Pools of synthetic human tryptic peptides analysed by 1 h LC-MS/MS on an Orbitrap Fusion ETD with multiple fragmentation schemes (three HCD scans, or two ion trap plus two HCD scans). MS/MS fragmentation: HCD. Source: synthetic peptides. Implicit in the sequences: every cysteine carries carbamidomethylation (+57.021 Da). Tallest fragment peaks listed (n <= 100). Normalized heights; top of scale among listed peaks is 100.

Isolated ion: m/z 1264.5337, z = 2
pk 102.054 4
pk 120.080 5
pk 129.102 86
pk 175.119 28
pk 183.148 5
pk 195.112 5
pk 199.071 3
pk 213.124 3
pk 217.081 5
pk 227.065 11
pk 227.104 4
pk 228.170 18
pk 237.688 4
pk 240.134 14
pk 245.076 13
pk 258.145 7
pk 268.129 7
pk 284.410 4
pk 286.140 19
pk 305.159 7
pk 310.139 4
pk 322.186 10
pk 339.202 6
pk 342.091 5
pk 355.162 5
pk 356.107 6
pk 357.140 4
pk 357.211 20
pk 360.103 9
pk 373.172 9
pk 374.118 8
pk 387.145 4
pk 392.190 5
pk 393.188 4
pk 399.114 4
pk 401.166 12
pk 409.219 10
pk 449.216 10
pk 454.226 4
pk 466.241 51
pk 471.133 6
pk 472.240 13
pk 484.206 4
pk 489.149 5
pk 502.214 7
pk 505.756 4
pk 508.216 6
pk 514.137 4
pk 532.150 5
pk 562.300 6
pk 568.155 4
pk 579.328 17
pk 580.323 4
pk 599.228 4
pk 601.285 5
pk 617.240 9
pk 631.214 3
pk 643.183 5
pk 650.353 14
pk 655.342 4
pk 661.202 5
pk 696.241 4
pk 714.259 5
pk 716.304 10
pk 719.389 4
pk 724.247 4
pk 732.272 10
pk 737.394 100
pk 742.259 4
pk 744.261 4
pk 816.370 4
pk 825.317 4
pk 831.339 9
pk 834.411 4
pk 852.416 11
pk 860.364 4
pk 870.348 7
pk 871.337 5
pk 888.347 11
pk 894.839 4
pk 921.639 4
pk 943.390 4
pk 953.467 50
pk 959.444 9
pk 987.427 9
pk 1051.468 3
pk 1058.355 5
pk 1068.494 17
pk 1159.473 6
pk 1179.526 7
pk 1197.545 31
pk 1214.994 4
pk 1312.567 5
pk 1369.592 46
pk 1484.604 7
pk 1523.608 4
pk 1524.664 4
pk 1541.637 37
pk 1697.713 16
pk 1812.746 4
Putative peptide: VKEDEDDGVGDGDEDTDSAIGSFR 99%
Modifications: none
Molecular formula: C101H154N28O48
Theoretical neutral mass: 2527.0470 Da
Matched intensity: 71%
Observed mass: 2527.053 Da
Identified fragments:
* 102.05 = Imm-E
* 120.08 = Imm-F
* 175.12 = y1
* 199.07 = internal-DT-H2O
* 217.08 = internal-DT
* 227.07 = internal-ED-H2O
* 228.17 = b2
* 240.13 = internal-KE-H2O
* 245.08 = internal-ED
* 258.15 = internal-KE
* 305.16 = y2-NH3
* 322.19 = y2
* 339.20 = b3-H2O
* 342.09 = internal-DED-H2O
* 355.16 = internal-KED-H2O
* 356.11 = internal-EDE-H2O
* 357.21 = b3
* 360.10 = internal-DED
* 373.17 = internal-KED
* 374.12 = internal-EDE
* 392.19 = y3-NH3
* 409.22 = y3
* 449.22 = y4-NH3
* 454.23 = b4-H2O
* 466.24 = y4
* 472.24 = b4
* 489.15 = internal-EDED
* 502.21 = internal-KEDE
* 562.30 = y5-NH3
* 579.33 = y5
* 601.29 = b5
* 650.35 = y6
* 716.30 = b6
* 719.39 = y7-H2O
* 737.39 = y7
* 831.34 = b7
* 834.41 = y8-H2O
* 852.42 = y8
* 860.36 = a8
* 870.35 = b8-H2O
* 871.34 = b8-NH3
* 888.35 = b8
* 953.47 = y9
* 987.43 = b9
* 1051.47 = y10-NH3
* 1068.49 = y10
* 1159.47 = b11
* 1179.53 = y11-H2O
* 1197.55 = y11
* 1214.99 = y23++
* 1312.57 = y12
* 1369.59 = y13
* 1484.60 = y14
* 1523.61 = y15-H2O
* 1541.64 = y15
* 1697.71 = y17
* 1812.75 = y18